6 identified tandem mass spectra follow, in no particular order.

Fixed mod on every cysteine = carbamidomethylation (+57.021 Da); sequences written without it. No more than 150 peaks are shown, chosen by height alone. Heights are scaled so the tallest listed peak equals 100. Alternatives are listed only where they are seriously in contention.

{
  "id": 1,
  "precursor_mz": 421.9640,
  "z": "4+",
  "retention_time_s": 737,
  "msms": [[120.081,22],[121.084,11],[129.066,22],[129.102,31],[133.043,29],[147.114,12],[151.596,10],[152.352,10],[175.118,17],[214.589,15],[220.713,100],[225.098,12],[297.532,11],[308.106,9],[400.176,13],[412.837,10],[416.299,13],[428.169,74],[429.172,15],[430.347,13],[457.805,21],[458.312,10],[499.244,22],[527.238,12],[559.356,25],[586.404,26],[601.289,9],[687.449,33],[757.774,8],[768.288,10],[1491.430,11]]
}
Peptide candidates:
1. [-17.0265]-QCRVCSSHTGLIRK (prob. 90%)
Mods: cyclisation to pyroglutamate on the N-terminus | Calculated monoisotopic mass: 1683.8297 Da | Mass error: -1.7 ppm | Precursor neutral mass: 1683.827 Da
Matched peaks: 129.102 (y1-H2O), 133.043 (Imm-C(cam)), 147.114 (y1), 214.589 (b3++), 400.176 (a3), 416.299 (y3), 428.169 (b3), 429.172 (b3 isotope), 499.244 (a4), 527.238 (b4), 586.404 (y5), 687.449 (y6)

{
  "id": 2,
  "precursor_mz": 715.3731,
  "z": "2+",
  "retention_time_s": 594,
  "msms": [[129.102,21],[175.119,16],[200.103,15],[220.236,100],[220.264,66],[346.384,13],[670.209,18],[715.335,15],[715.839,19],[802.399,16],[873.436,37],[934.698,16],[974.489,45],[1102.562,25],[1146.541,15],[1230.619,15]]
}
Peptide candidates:
1. AQQKTAEQVAAER (prob. 90%)
Mods: none | Calculated monoisotopic mass: 1428.7321 Da | Mass error: -0.3 ppm | Precursor neutral mass: 1428.732 Da
Matched peaks: 175.119 (y1), 200.103 (b2), 802.399 (y7), 873.436 (y8), 974.489 (y9), 1102.562 (y10), 1230.619 (y11)

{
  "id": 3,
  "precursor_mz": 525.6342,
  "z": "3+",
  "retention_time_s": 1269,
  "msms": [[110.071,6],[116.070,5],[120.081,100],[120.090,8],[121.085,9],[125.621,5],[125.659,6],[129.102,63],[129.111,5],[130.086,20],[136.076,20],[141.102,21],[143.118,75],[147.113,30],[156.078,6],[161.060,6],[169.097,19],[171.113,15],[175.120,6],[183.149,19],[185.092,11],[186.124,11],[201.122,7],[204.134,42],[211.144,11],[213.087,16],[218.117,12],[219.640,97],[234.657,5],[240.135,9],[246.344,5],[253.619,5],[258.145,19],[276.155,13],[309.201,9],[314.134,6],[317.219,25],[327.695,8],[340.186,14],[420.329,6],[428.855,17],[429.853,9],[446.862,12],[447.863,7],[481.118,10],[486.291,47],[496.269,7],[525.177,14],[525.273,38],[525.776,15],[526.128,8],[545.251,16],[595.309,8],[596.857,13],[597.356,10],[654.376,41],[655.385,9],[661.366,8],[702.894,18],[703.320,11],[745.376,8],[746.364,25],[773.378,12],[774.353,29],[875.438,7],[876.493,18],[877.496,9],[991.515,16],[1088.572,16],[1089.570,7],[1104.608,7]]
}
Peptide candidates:
1. AVPDSKIRIYDLGK (prob. 99%)
Mods: none | Calculated monoisotopic mass: 1573.8828 Da | Mass error: -1.3 ppm | Precursor neutral mass: 1573.881 Da
Matched peaks: 129.102 (y1-H2O), 130.086 (y1-NH3), 136.076 (Imm-Y), 143.118 (a2), 147.113 (y1), 171.113 (b2), 186.124 (y2-H2O), 204.134 (y2), 317.219 (y3), 595.309 (y5), 596.857 (y10++), 597.356 (y10++ isotope), 654.376 (y11++), 702.894 (y12++)

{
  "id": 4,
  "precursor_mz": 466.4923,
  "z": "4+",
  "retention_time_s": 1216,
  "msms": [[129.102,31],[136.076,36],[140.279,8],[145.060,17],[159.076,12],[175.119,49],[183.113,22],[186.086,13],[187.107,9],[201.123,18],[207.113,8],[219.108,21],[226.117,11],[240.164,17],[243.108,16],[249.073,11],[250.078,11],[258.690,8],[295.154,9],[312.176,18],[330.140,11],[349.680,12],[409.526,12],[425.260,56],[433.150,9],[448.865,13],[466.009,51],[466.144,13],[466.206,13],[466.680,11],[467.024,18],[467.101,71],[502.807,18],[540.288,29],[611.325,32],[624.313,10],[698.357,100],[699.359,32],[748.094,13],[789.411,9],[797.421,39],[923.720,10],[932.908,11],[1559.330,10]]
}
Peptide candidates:
1. INKYAFSGGQVSADLHR (prob. 90%)
Mods: none | Calculated monoisotopic mass: 1861.9435 Da | Mass error: -1.8 ppm | Precursor neutral mass: 1861.940 Da
Matched peaks: 136.076 (Imm-Y), 145.060 (internal SG), 159.076 (internal SA), 175.119 (y1), 186.086 (internal GQ), 187.107 (internal VS), 243.108 (internal GGQ), 295.154 (y2-NH3), 312.176 (y2), 330.140 (internal SGGQ), 349.680 (y6++), 425.260 (y3), 540.288 (y4), 611.325 (y5), 698.357 (y6), 699.359 (y6 isotope), 797.421 (y7)

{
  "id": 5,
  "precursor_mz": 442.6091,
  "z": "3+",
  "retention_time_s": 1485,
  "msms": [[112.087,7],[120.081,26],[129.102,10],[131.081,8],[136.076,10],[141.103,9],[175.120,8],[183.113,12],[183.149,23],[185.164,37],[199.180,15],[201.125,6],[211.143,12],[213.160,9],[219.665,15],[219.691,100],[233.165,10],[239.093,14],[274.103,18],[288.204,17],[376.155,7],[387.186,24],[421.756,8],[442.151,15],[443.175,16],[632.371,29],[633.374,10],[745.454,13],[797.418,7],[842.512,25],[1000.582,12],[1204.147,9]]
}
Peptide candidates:
1. VLLSAPLSKELR (prob. 99%)
Mods: none | Calculated monoisotopic mass: 1324.8078 Da | Mass error: -1.8 ppm | Precursor neutral mass: 1324.805 Da
Matched peaks: 112.087 (Imm-R-NH3), 175.120 (y1), 185.164 (a2), 213.160 (b2), 288.204 (y2), 421.756 (y7++), 632.371 (y5), 633.374 (y5 isotope), 745.454 (y6), 842.512 (y7), 1000.582 (y9)

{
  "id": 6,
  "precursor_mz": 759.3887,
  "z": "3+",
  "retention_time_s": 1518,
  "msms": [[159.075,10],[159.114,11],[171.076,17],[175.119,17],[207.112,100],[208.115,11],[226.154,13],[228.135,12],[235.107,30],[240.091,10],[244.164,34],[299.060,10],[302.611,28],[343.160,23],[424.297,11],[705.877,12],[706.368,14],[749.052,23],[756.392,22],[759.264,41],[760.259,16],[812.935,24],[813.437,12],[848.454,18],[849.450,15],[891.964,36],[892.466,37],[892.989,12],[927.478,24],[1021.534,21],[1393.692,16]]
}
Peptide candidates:
1. SFSTASAITPSVSRTSFTSVSR (prob. 90%)
Mods: none | Calculated monoisotopic mass: 2275.1444 Da | Mass error: -0.1 ppm | Precursor neutral mass: 2275.144 Da
Matched peaks: 159.075 (internal AS), 175.119 (y1), 207.112 (a2), 208.115 (a2 isotope), 235.107 (b2), 705.877 (y13++), 756.392 (y14++), 812.935 (y15++), 813.437 (y15++ isotope), 848.454 (y16++), 891.964 (y17++), 892.466 (y17++ isotope), 927.478 (y18++), 1021.534 (y20++), 1393.692 (y13-NH3)

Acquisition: Species sampled: Saccharomyces cerevisiae. The study asks whether Plasmodium falciparum NEDD8 is a functional NEDD8 that conjugates to cullins. HA-tagged PfNEDD8 or yeast Rub1 was expressed in a Saccharomyces cerevisiae rub1 deletion strain, and anti-HA immunoprecipitates were analysed by mass spectrometry in three independent experiments. Immunoprecipitates from the wild type strain served as the negative control. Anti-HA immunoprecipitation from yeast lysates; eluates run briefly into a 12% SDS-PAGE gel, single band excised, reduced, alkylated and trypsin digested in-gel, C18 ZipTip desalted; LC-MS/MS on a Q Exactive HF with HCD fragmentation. Conditions of this sample: strain: BY4741; material: anti-HA immunoprecipitate of cell lysate; genotype: wild type; treatment: anti-HA immunoprecipitation; medium: YPD; extract: in-gel tryptic digest. Protease for the digest: trypsin. Fragmentation: HCD; instrument: Q Exactive HF.